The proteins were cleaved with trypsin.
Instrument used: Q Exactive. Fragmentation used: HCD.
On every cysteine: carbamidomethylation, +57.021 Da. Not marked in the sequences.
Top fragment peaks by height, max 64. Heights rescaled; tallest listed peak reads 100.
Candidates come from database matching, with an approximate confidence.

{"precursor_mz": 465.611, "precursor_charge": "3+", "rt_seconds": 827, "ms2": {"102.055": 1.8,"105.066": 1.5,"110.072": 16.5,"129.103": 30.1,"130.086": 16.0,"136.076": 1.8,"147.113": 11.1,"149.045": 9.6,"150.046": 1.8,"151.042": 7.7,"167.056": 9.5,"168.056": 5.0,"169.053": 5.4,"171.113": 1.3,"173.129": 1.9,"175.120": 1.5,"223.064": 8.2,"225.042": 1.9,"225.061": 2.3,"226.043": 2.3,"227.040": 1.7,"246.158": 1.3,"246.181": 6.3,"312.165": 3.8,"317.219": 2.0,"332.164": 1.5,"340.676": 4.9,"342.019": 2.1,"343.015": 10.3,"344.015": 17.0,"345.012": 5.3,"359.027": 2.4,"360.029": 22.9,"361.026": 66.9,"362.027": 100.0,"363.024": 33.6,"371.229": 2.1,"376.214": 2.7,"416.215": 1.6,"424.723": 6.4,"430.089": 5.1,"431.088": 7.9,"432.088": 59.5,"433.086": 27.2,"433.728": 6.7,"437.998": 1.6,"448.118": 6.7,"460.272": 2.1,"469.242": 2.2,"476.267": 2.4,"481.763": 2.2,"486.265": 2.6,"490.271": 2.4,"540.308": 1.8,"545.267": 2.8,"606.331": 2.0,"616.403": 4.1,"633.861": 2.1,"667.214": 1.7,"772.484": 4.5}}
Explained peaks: y1-H2O 129.103, immonium H 110.072, y1-NH3 130.086, y1 147.113, b9++ 433.728, b9-H2O++ 424.723, y2 246.181, b7++ 340.676, y8 772.484, y6 616.403, b6++ 312.165, b5 486.265, b10++ 490.271, b5-NH3 469.242, b10-NH3++ 481.763, y13++ 633.861, y3 317.219, b7-NH3++ 332.164
Candidate sequences: {"KSQAAHGVSIVAVK": "almost certain, 99%"}
Elemental formula: C61H107N19O18; Calculated mass: 1393.8041 Da; Cleavages seen: 10 of 13; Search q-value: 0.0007; Neutral mass: 1393.811 Da